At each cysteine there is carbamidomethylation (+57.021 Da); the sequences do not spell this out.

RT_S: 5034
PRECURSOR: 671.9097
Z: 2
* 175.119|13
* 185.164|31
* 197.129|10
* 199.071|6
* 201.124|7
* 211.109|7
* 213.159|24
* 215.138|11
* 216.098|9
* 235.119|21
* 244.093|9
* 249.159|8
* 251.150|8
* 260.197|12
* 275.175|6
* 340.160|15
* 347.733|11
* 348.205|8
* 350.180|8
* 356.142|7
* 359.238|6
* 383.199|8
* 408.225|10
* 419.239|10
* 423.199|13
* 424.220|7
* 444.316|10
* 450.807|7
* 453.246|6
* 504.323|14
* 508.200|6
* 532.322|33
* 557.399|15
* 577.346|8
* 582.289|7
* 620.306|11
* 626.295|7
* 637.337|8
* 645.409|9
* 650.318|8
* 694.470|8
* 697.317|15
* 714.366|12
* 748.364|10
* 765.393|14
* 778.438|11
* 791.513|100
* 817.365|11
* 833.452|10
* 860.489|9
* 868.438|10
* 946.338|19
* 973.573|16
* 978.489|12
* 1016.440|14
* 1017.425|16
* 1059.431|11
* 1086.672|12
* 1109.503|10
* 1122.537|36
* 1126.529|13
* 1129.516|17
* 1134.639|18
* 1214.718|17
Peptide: KQLIQEVMLLK 90%
PTMs: none; Chemical formula: C61H111N15O16S; Matched intensity: 9%; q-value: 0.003; Neutral mass: 1341.805 Da
Ions assigned:
y2 260.197
y4 504.323
y7 860.489
y8 973.573
y9 1086.672
y10 1214.718

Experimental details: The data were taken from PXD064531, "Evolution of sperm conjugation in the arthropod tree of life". Experimental condition: organism: Cuerna striata; material: spermatostyles (pooled from several males); extract: SDS-PAGE gel slice, in-gel tryptic digest; fraction: gel slice 3. Protease for the digest: trypsin. Instrument = Orbitrap Fusion Lumos.